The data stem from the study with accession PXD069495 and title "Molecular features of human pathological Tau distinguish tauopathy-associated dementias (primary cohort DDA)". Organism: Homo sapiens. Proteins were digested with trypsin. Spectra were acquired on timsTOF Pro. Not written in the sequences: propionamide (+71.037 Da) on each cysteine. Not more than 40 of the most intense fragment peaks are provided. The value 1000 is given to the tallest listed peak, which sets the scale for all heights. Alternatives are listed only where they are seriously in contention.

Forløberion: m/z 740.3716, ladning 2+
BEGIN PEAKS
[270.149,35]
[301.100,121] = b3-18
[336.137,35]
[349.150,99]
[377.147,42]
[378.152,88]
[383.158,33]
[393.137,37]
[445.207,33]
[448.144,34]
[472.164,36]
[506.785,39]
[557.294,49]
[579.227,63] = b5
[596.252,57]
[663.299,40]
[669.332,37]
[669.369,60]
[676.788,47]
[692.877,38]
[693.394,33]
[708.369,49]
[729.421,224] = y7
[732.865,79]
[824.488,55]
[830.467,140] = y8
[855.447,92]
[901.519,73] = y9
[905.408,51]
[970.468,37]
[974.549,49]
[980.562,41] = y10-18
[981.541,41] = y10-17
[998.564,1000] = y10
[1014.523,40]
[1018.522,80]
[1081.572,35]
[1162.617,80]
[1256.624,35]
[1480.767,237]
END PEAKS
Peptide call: GSCYPATGDLLVGR
Confidence in the match: strong, 90%
Molecular formula: C63H102N18O21S
Error: +6.7 ppm
Species: Homo sapiens
Measured neutral mass: 1478.729 Da
Order not shown by the fragments: G1-Y4, G8-R14